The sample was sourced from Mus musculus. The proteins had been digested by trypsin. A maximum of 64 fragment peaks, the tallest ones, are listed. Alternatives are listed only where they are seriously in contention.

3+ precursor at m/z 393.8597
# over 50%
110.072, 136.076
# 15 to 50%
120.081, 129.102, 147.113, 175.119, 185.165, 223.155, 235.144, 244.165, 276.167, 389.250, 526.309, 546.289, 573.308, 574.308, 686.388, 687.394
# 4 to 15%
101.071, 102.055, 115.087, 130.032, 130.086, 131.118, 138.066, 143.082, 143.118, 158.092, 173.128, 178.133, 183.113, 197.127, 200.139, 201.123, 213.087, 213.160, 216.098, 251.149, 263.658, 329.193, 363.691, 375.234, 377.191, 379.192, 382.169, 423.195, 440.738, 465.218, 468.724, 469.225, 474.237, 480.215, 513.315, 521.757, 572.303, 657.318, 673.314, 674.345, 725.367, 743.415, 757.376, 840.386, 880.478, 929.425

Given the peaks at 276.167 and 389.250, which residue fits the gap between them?
A residue mass of 113.084, that of leucine or isoleucine (L/I), matches the observed gap of 113.083.

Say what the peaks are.
ion	m/z
immonium H	110.072
y1-NH3	158.092
y1	175.119
a2	223.155
b2	251.149
y4++	263.658
y2	276.167
y6++	379.192
y3	389.250
b4	423.195
y8++	465.218
b5	480.215
y9++	521.757
y4	526.309
y6	757.376
y8	929.425

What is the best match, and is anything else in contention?
HIGDGC(pam)HLTR 0.90

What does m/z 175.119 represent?
m/z 175.119, ion y1, the last residue (R), charge 1+.

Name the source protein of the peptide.
Thiol S-methyltransferase TMT1B (Tmt1b, Q9DD20), residues 197 to 206.

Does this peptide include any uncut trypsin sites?
Zero.